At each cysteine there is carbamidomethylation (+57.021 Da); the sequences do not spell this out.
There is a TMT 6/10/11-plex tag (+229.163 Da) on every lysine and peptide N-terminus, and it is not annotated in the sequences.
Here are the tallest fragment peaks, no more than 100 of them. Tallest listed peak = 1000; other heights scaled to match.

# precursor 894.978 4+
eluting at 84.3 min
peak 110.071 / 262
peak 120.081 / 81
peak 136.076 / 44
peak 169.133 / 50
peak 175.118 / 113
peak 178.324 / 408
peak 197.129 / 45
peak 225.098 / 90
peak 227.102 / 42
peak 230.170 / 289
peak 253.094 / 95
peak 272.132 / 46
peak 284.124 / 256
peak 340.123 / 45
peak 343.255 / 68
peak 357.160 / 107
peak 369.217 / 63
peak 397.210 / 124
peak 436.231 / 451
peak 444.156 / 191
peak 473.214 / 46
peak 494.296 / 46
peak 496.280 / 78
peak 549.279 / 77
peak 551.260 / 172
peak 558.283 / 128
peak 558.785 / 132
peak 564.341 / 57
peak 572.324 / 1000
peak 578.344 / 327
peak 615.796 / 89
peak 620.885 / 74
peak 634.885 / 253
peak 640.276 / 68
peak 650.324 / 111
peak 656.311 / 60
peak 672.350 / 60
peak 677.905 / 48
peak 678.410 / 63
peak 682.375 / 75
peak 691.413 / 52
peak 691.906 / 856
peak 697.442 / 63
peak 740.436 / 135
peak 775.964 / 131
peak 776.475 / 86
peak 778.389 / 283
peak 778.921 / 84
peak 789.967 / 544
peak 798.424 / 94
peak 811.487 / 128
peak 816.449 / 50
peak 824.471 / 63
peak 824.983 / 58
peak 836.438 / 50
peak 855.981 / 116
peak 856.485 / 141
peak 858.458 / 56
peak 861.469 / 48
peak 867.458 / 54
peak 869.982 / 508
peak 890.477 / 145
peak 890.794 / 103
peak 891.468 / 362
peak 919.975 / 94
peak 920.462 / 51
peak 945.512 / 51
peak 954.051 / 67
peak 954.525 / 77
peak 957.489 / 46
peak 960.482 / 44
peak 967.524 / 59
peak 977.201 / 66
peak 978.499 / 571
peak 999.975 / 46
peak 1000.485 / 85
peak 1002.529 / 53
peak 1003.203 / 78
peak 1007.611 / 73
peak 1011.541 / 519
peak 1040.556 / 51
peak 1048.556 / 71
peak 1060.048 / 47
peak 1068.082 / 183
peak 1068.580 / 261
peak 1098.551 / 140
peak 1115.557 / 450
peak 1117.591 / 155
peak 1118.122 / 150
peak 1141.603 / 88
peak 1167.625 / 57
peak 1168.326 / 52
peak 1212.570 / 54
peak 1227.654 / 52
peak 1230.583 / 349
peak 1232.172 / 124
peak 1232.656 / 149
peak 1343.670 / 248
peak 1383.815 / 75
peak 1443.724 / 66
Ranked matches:
1) LGGDPEKINPVCPADLVIDHSIQVDFNR (99%)
Modified residues: only the fixed ones | Matched intensity: 73% | Taxon: Homo sapiens | Measured neutral mass: 3575.883 Da
Assigned peaks: imm H 110.071, imm F 120.081, PV-CO internal 169.133, y1 175.118, PV internal 197.129, HS internal 225.098, PE internal 227.102, intact tag 230.170, DH internal 253.094, y2-NH3 272.132, PAD internal 284.124, DHS internal 340.123, b1 343.255, PVC internal 357.160, PADL internal 397.210, y3 436.231, CPAD internal 444.156, PADLV internal 496.280, y9-H2O++ 549.279, y4 551.260, y9++ 558.283, y9++ iso1 558.785, b4 572.324, b7++ 578.344, y10++ 615.796, b8++ 634.885, PVCPAD internal 640.276, y5 650.324, b9++ 691.906, PEKI internal 697.442, b10++ 740.436, y6 778.389, b11++ 789.967, b6 798.424, PEKIN internal 811.487, b12-NH3++ 861.469, b12++ 869.982, prec-H2O++++ 890.477, y7 891.468, y16++ 919.975, b14-NH3++ 945.512, y8-H2O 960.482, y8 978.499, y24+++ 1002.529, b15++ 1011.541, b16++ 1068.082, b16++ iso1 1068.580, y9 1115.557, y10-H2O 1212.570, y10 1230.583, y11 1343.670

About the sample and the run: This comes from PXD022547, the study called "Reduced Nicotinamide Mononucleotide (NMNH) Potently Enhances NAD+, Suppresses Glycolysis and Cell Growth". Sample organism: Homo sapiens. Recorded for this sample: material: cultured cells. Protease: trypsin. Acquired on Orbitrap Fusion Lumos with HCD.